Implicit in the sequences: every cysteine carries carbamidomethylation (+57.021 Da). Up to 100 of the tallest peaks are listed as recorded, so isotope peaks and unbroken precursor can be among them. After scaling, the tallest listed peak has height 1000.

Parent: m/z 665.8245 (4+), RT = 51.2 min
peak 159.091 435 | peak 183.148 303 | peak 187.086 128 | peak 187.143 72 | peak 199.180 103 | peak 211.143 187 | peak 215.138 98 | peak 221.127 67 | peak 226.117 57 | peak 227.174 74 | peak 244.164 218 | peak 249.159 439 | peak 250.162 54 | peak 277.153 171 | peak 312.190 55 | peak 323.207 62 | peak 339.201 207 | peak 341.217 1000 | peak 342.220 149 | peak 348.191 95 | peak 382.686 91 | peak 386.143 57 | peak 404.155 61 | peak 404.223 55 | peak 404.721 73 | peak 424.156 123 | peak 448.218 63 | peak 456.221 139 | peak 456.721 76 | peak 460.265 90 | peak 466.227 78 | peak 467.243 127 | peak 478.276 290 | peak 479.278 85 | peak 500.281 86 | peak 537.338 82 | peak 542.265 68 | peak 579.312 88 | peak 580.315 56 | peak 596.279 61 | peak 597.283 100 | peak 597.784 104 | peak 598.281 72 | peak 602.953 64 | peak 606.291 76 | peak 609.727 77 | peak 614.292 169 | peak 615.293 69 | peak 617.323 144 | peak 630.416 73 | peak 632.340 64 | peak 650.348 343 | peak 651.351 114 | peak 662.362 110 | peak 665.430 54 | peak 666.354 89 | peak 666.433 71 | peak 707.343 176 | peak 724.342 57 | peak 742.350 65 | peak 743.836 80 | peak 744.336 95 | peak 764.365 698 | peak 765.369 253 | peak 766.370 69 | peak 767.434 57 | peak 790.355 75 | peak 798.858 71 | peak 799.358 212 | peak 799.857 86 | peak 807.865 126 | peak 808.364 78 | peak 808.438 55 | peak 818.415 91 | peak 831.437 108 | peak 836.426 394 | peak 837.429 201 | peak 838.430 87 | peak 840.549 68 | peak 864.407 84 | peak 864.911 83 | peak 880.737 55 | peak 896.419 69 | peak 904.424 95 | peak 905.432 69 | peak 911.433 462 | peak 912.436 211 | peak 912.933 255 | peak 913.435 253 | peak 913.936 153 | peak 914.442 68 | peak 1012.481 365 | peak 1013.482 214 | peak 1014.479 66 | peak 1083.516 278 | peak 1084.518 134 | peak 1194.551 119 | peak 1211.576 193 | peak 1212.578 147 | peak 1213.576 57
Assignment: SSKYIAWPLQGW[+31.9898]QATFGGGDHPPK - fairly confident, 90%
Modified residues: dioxidation on W12; Calculated mass: 2659.2819 Da; Cleavages seen: 16 of 23; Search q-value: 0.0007; Organism: Schistosoma japonicum; Residues the ladder does not order: S1-Y4, G11-W12, G18-D20, P23-K24
Marked peaks:
341.217: y_3
764.365: y_8
911.433: y_9
249.159: int YI-CO
159.091: imm(W)
836.426: b_7
1012.481: y_10
650.348: b_6
183.148: int PL-CO
478.276: y_4
1083.516: y_11
765.369: y_8 13C
244.164: y_2
1013.482: y_10 13C
799.358: y_15-NH3++
912.436: y_9 13C
339.201: int PLQ
837.429: b_7 13C
1211.576: y_12
211.143: int PL
707.343: y_7
277.153: int YI
614.292: int PLQGW[+31.9898]
342.220: y_3 13C
1212.578: y_12 13C
456.221: y_9++
1084.518: y_11 13C
467.243: b_8++
807.865: y_15++
1194.551: y_12-NH3
651.351: b_6 13C
597.784: y_12-NH3++
597.283: y_12-H2O++
904.424: y_17-NH3++
744.336: y_14++ 13C
348.191: int YIA
382.686: y_8++
818.415: b_7-H2O
460.265: y_4-H2O
579.312: b_5
838.430: b_7 13C2
799.857: y_15-NH3++ 13C
479.278: y_4 13C
864.407: y_16++
864.911: y_16++ 13C
743.836: y_14++
808.364: y_15++ 13C
466.227: b_4
606.291: y_12++
456.721: y_9++ 13C
598.281: y_12-NH3++ 13C
798.858: y_15-H2O++
615.293: int PLQGW[+31.9898] 13C
766.370: y_8 13C2
542.265: y_11++
1014.479: y_10 13C2
742.350: int PLQGW[+31.9898]Q
632.340: b_6-H2O
448.218: b_4-H2O
323.207: y_3-H2O
404.155: int QGW[+31.9898]
1213.576: y_12 13C2
580.315: b_5 13C
250.162: int YI-CO 13C

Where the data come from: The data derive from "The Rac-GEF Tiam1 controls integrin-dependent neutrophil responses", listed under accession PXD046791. Sample species: Mus musculus. The study asks how the Rac-GEF Tiam1 controls neutrophil adhesion, migration and effector responses. Proteins binding nucleotide-free GST-Rac1-G15A were pulled down from fMLP-stimulated wild type and Tiam1 knockout mouse neutrophils and identified by mass spectrometry. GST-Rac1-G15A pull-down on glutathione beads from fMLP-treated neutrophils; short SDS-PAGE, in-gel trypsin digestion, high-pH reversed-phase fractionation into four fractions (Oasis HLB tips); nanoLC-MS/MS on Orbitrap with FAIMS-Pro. Conditions of this sample: material: neutrophils; treatment: fMLP; bait GST-Rac1-G15A; extract: GST-Rac1-G15A pull-down, high-pH reversed-phase fractions. Peptides were produced with trypsin as the protease. The instrument was Orbitrap Fusion Lumos, and the fragmentation method was HCD.